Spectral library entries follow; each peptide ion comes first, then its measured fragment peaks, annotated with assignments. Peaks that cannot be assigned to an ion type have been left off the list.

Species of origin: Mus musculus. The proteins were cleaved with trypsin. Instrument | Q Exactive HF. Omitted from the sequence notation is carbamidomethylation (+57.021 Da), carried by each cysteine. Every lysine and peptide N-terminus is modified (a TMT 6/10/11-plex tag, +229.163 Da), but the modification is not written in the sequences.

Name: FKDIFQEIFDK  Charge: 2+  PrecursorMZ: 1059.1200
102.056=74 <imm E>
120.081=447 <imm F>
230.171=1000 <intact tag>
376.276=631 <y(1)+>
377.239=41 <b(1)+>
491.304=82 <y(2)+>
619.371=34 <b(6)++>
683.894=37 <b(7)++>
734.496=53 <b(2)+>
849.525=300 <b(3)+>
962.604=53 <b(4)+>
1109.676=52 <b(5)+>
1237.728=53 <b(6)+>
1366.779=76 <b(7)+>
1741.950=49 <b(10)+>
How sure: high, 99%

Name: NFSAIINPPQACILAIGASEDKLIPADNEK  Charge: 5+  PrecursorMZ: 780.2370
101.072=72 <imm Q>
120.081=315 <imm F>
141.103=106 <PA-CO internal>
169.097=117 <PA internal>
226.119=131 <PQ internal>
228.135=78 <IN internal>
230.171=1000 <intact tag>
297.156=71 <PQA internal>
323.172=122 <PPQ internal>
344.215=76 <b(1)+>
376.276=663 <y(1)+>
394.209=135 <y(5)-H2O++>
451.743=123 <y(6)++>
505.319=137 <y(2)+>
554.241=118 <PPQAC internal>
578.314=208 <b(3)+>
602.336=75 <y(3)-NH3+>
619.362=246 <y(3)+>
621.358=115 <a(4)+>
631.341=84 <b(4)-H2O+>
649.352=754 <b(4)+>
667.325=127 <PPQACI internal>
734.457=79 <y(9)-H2O++>
743.459=101 <y(9)++>
762.438=802 <b(5)+>
805.423=119 <y(5)+>
875.521=356 <b(6)+>
902.480=827 <y(6)+>
972.535=80 <b(7)-NH3+>
973.037=128 <y(14)++>
989.564=565 <b(7)+>
How sure: high, 99%

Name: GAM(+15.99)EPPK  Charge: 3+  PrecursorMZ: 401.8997
102.056=146 <imm E>
230.171=468 <intact tag>
237.168=128 <y(2)++>
259.197=16 <a(1)+>
285.694=18 <y(3)++>
287.192=130 <b(1)+>
330.234=233 <a(2)+>
358.229=855 <b(2)+>
376.276=567 <y(1)+>
441.267=315 <b(3)-CH4SO+>
473.329=1000 <y(2)+>
505.265=217 <b(3)+>
570.310=240 <b(4)-CH4SO+>
570.383=63 <y(3)+>
606.311=93 <a(4)+>
634.308=88 <b(4)+>
How sure: high, 99%

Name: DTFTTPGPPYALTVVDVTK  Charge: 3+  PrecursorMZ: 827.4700
120.081=342 <imm F>
136.076=295 <imm Y>
155.082=164 <PG internal>
173.129=80 <TV-CO internal>
197.129=90 <LT-H2O internal>
201.124=75 <TV internal>
215.139=53 <LT internal>
230.171=1000 <intact tag>
252.135=83 <PGP internal>
332.161=84 <PYA internal>
345.198=101 <b(1)+>
358.177=129 <PPY internal>
376.276=826 <y(1)+>
429.214=161 <PPYA internal>
446.246=145 <b(2)+>
477.324=525 <y(2)+>
512.251=134 <PGPPY internal>
565.321=55 <a(3)+>
576.393=363 <y(3)+>
583.289=138 <PGPPYA internal>
593.314=170 <b(3)+>
676.350=167 <b(4)-H2O+>
691.420=349 <y(4)+>
694.364=261 <b(4)+>
767.413=101 <a(5)+>
777.400=439 <b(5)-H2O+>
790.489=409 <y(5)+>
795.410=581 <b(5)+>
889.557=91 <y(6)+>
949.484=436 <b(7)+>
990.601=75 <y(7)+>
How sure: fairly high, 90%